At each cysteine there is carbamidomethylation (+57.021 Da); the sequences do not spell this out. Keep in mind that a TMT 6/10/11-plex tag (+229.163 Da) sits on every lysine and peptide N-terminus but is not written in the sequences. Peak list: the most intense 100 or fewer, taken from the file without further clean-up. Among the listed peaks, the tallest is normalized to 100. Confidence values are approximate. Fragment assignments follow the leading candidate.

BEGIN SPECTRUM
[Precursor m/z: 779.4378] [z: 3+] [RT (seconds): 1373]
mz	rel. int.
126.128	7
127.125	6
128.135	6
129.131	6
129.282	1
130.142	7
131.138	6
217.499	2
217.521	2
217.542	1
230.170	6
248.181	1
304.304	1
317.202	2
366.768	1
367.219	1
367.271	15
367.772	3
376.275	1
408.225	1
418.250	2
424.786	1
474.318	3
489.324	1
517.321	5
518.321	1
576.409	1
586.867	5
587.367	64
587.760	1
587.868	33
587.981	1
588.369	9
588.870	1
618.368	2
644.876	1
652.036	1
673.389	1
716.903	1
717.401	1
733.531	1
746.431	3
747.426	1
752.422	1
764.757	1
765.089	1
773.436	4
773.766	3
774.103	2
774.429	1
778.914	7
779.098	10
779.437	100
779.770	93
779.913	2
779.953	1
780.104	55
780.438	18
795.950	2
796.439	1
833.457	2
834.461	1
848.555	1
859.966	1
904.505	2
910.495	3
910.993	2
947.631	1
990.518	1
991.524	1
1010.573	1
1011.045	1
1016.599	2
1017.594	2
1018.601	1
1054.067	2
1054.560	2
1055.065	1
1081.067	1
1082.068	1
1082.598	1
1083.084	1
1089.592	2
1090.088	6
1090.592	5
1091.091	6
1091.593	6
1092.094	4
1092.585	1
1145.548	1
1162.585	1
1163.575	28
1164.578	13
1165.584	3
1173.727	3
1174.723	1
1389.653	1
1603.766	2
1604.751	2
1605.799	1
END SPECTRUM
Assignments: 126.128 tag reporter, 127.125 tag reporter, 128.135 tag reporter, 129.131 tag reporter, 130.142 tag reporter, 131.138 tag reporter, 230.170 tag ion, 317.202 b1, 367.271 y2^2+, 367.772 y2^2+ iso1, 376.275 y1, 418.250 b2, 424.786 y3^2+, 474.318 y4^2+, 489.324 a3, 517.321 b3, 518.321 b3 iso1, 587.367 y6^2+, 587.868 y6^2+ iso1, 588.369 y6^2+ iso2, 588.870 y6^2+ iso3, 618.368 b4, 644.876 y7^2+, 673.389 y8^2+, 716.903 y9^2+, 717.401 y9^2+ iso1, 733.531 y2, 746.431 b5, 752.422 y10^2+, 773.436 parent-H2O^3+, 773.766 parent-H2O^3+ iso1, 774.103 parent-H2O^3+ iso2, 779.437 parent^3+, 779.770 parent^3+ iso1, 780.104 parent^3+ iso2, 780.438 parent^3+ iso3, 795.950 y11^2+, 833.457 b6, 834.461 b6 iso1, 848.555 y3, 859.966 y12^2+, 904.505 b7, 910.495 y13^2+, 910.993 y13^2+ iso1, 947.631 y4, 991.524 b8, 1145.548 b10-H2O, 1163.575 b10, 1164.578 b10 iso1, 1165.584 b10 iso2, 1173.727 y6, 1174.723 y6 iso1, 1389.653 b12, 1603.766 b14
Interpretation: STVTQSASGDPEVDKK
How sure: 0.99
Monoisotopic mass: 2335.2840 Da
Mass error: +3.3 ppm
Matched intensity: 85%
Bond coverage: 14 of 15
Protein match: Eukaryotic translation initiation factor 2A (Eif2a, A0A8I6GH40)

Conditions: Sample from Rattus norvegicus. The protein sample was treated with trypsin for digestion. MS/MS on Q Exactive HF, fragmentation by HCD.